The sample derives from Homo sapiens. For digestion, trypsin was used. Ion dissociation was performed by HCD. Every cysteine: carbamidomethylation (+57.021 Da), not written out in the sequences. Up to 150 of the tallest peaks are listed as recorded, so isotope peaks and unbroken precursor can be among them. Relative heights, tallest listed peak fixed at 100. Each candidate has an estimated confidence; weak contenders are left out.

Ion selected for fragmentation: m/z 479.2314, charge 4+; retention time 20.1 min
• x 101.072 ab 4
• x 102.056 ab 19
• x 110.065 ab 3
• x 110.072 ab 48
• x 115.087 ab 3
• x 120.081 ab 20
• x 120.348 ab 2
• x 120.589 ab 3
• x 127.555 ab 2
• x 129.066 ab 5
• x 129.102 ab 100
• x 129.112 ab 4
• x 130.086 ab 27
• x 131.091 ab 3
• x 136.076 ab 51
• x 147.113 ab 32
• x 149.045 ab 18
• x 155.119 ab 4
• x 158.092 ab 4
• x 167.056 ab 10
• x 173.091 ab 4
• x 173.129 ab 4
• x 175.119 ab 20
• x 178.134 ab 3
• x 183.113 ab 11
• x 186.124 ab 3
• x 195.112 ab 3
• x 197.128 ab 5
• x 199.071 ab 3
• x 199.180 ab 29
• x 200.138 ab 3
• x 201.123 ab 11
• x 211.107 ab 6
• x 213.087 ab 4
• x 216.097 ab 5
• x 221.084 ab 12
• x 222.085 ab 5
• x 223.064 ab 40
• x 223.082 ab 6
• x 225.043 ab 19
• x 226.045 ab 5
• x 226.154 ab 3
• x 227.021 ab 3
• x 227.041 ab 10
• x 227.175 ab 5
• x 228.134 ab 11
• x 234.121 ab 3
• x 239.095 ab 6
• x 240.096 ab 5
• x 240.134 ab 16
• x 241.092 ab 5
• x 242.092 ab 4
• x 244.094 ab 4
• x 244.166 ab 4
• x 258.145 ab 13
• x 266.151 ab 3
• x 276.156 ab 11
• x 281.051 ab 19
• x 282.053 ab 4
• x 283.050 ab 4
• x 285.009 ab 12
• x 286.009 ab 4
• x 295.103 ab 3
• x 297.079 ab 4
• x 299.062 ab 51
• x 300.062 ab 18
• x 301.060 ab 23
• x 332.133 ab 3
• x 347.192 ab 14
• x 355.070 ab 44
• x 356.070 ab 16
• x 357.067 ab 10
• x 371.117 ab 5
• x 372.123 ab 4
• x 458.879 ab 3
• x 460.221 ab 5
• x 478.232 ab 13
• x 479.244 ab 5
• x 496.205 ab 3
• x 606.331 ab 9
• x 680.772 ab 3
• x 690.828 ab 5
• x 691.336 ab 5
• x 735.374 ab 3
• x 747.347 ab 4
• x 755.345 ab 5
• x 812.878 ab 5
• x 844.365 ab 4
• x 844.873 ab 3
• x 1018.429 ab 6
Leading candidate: ILNEM(ox)RDQYEKMAEK
Match confidence: probable
Also possible: none found
Modified residues: oxidation on M5
Molecular formula: C80H132N22O28S2
Explained intensity: 34%
Bonds covered: 6 of 14
Stretches of unproven order: N3-Y9, K11-M12
Ions assigned: 147.11 = y1, 276.16 = y2, 347.19 = y3, 606.33 = y5, 735.37 = y6, 844.37 = y13²⁺, 227.18 = b2, 129.10 = y1-H2O, 130.09 = y1-NH3, 258.15 = y2-H2O, 460.22 = y4-H2O, 199.18 = a2, 101.07 = Imm-Q, 102.06 = Imm-E, 129.11 = Imm-R, 136.08 = Imm-Y, 131.09 = y1-NH3 isotope, 844.87 = y13²⁺ isotope